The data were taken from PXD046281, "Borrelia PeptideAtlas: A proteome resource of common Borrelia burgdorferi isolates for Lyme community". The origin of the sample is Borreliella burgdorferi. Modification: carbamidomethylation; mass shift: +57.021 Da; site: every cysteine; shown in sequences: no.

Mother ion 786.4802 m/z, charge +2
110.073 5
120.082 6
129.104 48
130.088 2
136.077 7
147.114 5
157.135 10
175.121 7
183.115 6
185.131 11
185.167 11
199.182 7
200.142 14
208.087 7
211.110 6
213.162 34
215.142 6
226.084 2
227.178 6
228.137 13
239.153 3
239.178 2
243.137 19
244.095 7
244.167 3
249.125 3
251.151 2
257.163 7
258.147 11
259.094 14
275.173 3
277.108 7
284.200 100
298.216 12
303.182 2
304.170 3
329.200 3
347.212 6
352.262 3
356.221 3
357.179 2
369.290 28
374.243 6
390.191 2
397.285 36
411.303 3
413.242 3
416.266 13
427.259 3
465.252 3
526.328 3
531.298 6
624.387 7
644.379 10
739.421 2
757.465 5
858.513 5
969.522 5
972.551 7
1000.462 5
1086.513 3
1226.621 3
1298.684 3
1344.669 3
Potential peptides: no peptide assigned
Precursor neutral mass: 1570.946 Da